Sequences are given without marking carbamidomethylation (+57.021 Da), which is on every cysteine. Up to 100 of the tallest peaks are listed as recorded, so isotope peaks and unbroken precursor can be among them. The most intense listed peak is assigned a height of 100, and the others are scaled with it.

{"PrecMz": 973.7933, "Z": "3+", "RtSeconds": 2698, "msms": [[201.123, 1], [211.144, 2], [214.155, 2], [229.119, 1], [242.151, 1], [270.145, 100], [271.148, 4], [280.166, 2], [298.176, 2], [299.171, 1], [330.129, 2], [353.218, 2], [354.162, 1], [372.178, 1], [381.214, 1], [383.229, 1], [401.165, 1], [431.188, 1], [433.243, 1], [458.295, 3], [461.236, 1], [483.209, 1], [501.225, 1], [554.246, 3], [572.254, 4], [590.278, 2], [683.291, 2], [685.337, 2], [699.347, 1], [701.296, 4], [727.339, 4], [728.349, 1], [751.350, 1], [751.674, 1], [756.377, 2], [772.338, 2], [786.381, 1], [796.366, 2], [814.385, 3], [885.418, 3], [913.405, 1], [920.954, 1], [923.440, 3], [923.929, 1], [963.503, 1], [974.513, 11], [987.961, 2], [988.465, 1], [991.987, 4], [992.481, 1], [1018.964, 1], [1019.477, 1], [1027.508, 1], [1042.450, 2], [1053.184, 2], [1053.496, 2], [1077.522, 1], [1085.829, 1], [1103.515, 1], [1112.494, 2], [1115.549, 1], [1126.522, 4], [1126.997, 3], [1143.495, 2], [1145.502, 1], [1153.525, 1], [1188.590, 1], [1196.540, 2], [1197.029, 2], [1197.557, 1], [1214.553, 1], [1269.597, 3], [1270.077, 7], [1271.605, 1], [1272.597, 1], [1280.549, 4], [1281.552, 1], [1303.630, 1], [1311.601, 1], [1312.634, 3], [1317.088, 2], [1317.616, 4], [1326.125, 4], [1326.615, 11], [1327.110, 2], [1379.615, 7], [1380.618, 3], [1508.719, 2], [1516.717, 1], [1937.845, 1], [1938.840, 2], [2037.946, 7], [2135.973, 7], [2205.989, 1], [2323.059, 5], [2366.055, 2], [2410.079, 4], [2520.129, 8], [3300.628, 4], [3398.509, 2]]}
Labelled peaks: y3 at 270.15, y4 at 383.23, y24^2 at 1311.60, b3 at 298.18, b4 at 461.24, b5 at 590.28, b6 at 727.34, b8 at 913.41, b9 at 1042.45, b10 at 1143.50, b10^2 at 572.25, b11 at 1280.55, b12 at 1379.62, b17 at 1937.85, b18^2 at 1018.96, b19 at 2135.97, b3-18 at 280.17, b22-17^2 at 1196.54, b23-17 at 2520.13, b24-17^2 at 1317.09, a4 at 433.24, a6 at 699.35, PL internal at 211.14, QL-28 internal at 214.16, QL internal at 242.15, DDV internal at 330.13, ADDV internal at 401.17, y3 13C at 271.15, b6 13C at 728.35, b11 13C at 1281.55, b12 13C at 1380.62, b17 13C at 1938.84
Best match: SPLYEHGEETHVKEADDVVDASQLPPG
Match probability: 0.90
Share of listed intensity explained: 54%
Bond coverage: 14 of 26
Source protein: ACT domain-containing protein (SMACR_02388, A0A8S8ZRP7)
Organism: Sordaria macrospora
Precursor neutral mass: 2918.358 Da
Residues the ladder does not order: S1-L3, G7-E8, K13-D17, D20-Q23, P25-G27

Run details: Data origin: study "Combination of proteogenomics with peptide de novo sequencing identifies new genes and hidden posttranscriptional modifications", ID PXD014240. Material from Sordaria macrospora was analysed. Conditions of this sample: strain: R19027 (wild type); genotype: wild type; genome: PRJNA391581; material: mycelium; time: 7 days; medium: BMM liquid medium; method: trypsin digestion, pH 8. The peptides come from proteins digested with trypsin.